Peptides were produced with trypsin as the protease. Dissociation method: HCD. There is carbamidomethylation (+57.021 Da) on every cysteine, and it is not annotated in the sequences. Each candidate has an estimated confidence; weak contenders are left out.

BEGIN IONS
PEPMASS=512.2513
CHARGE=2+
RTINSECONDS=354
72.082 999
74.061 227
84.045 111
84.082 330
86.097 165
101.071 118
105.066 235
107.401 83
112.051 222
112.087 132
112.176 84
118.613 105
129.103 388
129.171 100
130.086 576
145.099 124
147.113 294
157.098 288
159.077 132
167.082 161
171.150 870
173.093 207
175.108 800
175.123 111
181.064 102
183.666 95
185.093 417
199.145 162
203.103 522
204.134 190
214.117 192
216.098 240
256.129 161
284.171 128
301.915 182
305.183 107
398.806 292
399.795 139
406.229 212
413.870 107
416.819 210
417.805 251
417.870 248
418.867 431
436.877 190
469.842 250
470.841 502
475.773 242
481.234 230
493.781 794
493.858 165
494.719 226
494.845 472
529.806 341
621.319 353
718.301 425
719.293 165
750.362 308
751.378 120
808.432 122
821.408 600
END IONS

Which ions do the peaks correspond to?
mz,ion
147.113,y1+
204.134,y2+
305.183,y3+
406.229,y4+
621.319,y6+
750.362,y7+
821.408,y8+
203.103,b2+
129.103,y1-H2O+
130.086,y1-NH3+
185.093,b2-H2O+
256.129,b3-H2O+
74.061,a1+
175.108,a2+
84.045,immonium E-H2O
84.082,immonium K-NH3
101.071,immonium Q

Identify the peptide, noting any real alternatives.
TTAESQTTGK - very high